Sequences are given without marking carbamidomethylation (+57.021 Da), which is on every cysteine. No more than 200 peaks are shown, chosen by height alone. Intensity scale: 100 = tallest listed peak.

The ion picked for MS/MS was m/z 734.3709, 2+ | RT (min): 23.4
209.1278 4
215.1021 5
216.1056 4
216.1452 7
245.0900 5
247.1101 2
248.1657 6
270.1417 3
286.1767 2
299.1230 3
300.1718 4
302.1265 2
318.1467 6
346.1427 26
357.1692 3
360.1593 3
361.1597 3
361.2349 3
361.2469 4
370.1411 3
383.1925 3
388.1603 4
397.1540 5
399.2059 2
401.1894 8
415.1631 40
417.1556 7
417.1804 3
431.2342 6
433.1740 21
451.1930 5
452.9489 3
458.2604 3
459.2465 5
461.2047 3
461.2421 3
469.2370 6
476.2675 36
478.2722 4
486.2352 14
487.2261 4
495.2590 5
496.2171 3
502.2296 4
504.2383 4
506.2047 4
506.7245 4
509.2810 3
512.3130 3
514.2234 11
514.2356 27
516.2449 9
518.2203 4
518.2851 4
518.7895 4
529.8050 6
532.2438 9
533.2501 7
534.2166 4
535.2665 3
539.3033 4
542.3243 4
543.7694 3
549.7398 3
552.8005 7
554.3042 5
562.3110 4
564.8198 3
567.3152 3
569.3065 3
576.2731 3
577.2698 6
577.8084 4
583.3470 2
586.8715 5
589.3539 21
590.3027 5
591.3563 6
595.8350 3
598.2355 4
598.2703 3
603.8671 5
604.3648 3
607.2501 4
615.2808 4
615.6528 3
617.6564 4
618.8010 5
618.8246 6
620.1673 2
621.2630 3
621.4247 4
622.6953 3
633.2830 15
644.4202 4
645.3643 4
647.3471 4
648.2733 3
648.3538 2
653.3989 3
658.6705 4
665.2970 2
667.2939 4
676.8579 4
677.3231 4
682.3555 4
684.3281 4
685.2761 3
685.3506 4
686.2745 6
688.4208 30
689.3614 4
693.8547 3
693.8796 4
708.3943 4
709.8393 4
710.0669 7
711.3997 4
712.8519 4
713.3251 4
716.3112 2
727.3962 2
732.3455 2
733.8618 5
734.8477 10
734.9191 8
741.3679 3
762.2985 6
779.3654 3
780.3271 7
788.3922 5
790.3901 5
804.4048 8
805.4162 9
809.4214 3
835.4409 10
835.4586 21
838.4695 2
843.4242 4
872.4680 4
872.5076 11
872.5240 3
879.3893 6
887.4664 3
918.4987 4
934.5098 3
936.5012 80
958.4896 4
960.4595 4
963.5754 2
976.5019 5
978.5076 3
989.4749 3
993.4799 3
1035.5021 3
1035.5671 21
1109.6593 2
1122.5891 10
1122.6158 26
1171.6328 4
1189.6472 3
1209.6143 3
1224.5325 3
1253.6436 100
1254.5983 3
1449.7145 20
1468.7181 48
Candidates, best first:
1. DVMSVTM[+15.9949]VLDLTK, 0.99
Chemical formula: C62H110N14O22S2
Calculated mass: 1466.7361 Da
Matched intensity: 48%
Protein match: PEP-CTERM protein-sorting domain-containing protein (Amuc_0990, B2UQT4)
Neutral mass: 1466.727 Da
Order taken from the database: L11-K13
Matched peaks: 215.1021 -> b2, 247.1101 -> int(M[+15.9949]V), 318.1467 -> a3, 346.1427 -> b3, 361.2469 -> y3, 415.1631 -> b4-H2O, 433.1740 -> b4, 458.2604 -> y4-H2O, 459.2465 -> y4-NH3, 461.2421 -> int(TM[+15.9949]VL), 476.2675 -> y4, 509.2810 -> y9-H2O++, 514.2356 -> b5-H2O, 518.2851 -> y9++, 518.7895 -> y9++ isotope, 532.2438 -> b5, 533.2501 -> b5 isotope, 552.8005 -> y10-H2O++, 589.3539 -> y5, 615.2808 -> b6-H2O, 618.8246 -> y11-NH3++, 633.2830 -> b6, 676.8579 -> y12++, 688.4208 -> y6, 762.2985 -> b7-H2O, 780.3271 -> b7, 835.4586 -> y7, 872.5076 -> y8-CH4SO, 879.3893 -> b8, 918.4987 -> y8-H2O, 936.5012 -> y8, 1035.5671 -> y9, 1122.6158 -> y10, 1189.6472 -> y11-CH4SO, 1253.6436 -> y11

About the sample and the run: Sample organism: Akkermansia muciniphila ATCC BAA-835. Sample conditions: strain: ATCC BAA-835; treatment: monoculture; medium: BHI base medium; material: cell pellet; time: 24 h. Proteins were proteolysed with trypsin. Measurements were performed with timsTOF Pro as the instrument.